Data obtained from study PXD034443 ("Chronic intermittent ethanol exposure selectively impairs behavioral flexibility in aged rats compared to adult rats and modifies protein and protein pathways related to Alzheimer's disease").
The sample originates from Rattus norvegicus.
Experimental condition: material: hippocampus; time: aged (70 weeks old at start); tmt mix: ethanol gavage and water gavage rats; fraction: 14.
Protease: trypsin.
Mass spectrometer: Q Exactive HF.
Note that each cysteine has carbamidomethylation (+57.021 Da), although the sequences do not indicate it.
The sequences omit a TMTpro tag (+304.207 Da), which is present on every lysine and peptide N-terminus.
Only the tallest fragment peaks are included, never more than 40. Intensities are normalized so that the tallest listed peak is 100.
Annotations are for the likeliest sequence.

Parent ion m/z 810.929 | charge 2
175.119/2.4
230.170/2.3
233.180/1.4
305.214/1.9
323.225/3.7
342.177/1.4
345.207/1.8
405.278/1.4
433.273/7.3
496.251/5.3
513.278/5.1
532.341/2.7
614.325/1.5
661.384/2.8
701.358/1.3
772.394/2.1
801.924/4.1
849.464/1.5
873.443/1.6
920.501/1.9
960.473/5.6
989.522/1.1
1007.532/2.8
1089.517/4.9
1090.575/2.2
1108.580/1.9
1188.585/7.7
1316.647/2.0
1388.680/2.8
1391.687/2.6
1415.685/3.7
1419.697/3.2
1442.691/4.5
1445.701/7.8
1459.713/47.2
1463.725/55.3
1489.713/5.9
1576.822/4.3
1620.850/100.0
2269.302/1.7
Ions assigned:
mz,ion
175.119,y1+
513.278,y5+
614.325,y6+
701.358,y7+
772.394,y8+
873.443,y9+
960.473,y10+
1089.517,y11+
1188.585,y12+
433.273,b1+
532.341,b2+
661.384,b3+
849.464,b5+
920.501,b6+
1007.532,b7+
1108.580,b8+
342.177,y3-NH3+
496.251,y5-NH3+
989.522,b7-H2O+
1090.575,b8-H2O+
405.278,a1+
801.924,parent-H2O++
1620.850,parent+
305.214,intact tag
What it could be:
#1 QVESTASTPGPSR (confidence 99%)
PTMs: only the fixed ones
Chemical formula: C61[13C]7H114N18[15N]2O25
Calculated monoisotopic mass: 1619.8440 Da
Matched intensity: 53%
Bond coverage: 9 of 12
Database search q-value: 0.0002
Neutral mass: 1619.843 Da
Stretches of unproven order: P9-S12